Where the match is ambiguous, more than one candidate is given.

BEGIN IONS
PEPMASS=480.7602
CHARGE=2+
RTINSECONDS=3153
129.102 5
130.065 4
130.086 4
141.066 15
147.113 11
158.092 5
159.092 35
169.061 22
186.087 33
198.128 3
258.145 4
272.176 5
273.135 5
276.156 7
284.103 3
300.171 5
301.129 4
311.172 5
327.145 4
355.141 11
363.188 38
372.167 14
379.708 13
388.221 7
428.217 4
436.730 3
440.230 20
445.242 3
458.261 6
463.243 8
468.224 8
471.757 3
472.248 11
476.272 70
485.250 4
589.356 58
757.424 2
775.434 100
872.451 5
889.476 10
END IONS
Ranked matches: {"ANWLLSEK": 0.99}
Mods: none
Molecular formula: C44H69N11O13
Share of listed intensity explained: 89%
Bonds covered: 7 of 7
Residues whose order the peaks leave open: none
Peak identities: 147.113 [y1]; 276.156 [y2]; 363.188 [y3]; 476.272 [y4]; 589.356 [y5]; 775.434 [y6]; 388.221 [y6²⁺]; 889.476 [y7]; 445.242 [y7²⁺]; 186.087 [b2]; 372.167 [b3]; 485.250 [b4]; 129.102 [y1-H2O]; 130.086 [y1-NH3]; 258.145 [y2-H2O]; 458.261 [y4-H2O]; 757.424 [y6-H2O]; 379.708 [y6-NH3²⁺]; 872.451 [y7-NH3]; 436.730 [y7-NH3²⁺]; 169.061 [b2-NH3]; 355.141 [b3-NH3]; 468.224 [b4-NH3]; 158.092 [a2]; 471.757 [precursor-H2O²⁺]; 472.248 [precursor-NH3²⁺]; 272.176 [WL-CO internal]; 273.135 [NW-CO internal]; 300.171 [WL internal]; 301.129 [NW internal]; 159.092 [W immonium]

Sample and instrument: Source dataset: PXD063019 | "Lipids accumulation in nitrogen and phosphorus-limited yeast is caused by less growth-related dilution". The study covers Yarrowia lipolytica and Rhodotorula toruloides. Conditions of this sample: strain: IFO0880; material: cells; method: label-free data-dependent acquisition, Orbitrap Fusion Lumos. The peptides result from digestion with trypsin. These are HCD spectra.